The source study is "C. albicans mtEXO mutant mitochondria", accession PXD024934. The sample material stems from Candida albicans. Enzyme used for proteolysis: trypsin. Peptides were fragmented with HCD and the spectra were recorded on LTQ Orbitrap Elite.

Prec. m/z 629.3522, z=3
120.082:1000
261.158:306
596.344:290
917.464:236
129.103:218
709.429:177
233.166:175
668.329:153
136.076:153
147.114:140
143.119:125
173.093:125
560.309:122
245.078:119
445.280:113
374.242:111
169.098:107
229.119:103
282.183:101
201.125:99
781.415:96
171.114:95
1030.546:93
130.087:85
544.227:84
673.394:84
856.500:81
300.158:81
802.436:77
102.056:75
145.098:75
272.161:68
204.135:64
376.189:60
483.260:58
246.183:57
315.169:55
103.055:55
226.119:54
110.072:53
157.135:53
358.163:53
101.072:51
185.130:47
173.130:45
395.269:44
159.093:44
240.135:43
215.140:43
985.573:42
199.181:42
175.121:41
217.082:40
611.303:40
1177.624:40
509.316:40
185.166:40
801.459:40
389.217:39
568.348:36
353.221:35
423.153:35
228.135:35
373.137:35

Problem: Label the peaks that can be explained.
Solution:
147.114 → y1 +K
204.135 → y2 +G
261.158 → y3 +G
374.242 → y4 +I
445.280 → y5 +A
560.309 → y6 +D
673.394 → y7 +L
802.436 → y8 +E
917.464 → y9 +D
1030.546 → y10 +I
1177.624 → y11 +F
315.169 → b3 +DKA
483.260 → b5 +PA
596.344 → b6 +I
709.429 → b7 +I
856.500 → b8 +F
129.103 → y1-H2O
130.087 → y1-NH3
226.119 → b2-H2O
568.348 → a6
143.119 → internal-IG-CO
157.135 → internal-AI-CO
169.098 → internal-AP
171.114 → internal-IG
185.130 → internal-AI
201.125 → internal-ID-CO
217.082 → internal-DE-CO
228.135 → internal-IGG
229.119 → internal-ID
240.135 → internal-APA
245.078 → internal-DE
282.183 → internal-PAI
300.158 → internal-LDA
353.221 → internal-APAI
358.163 → internal-IDE
376.189 → internal-FID
395.269 → internal-PAII
102.056 → Imm-E
120.082 → Imm-F

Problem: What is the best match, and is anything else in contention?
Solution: DKAPAIIFIDELDAIGGK (0.99)

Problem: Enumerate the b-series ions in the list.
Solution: b3, b5, b6, b7 and b8.

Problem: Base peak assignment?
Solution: The peak at m/z 120.082 is Imm-F: the immonium ion of phenylalanine.

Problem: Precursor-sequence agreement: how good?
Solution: The mass error is +8.0 ppm, as the calculated m/z is 629.3472.

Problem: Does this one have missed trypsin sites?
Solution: Cleavage did not occur after K2; the total is 1.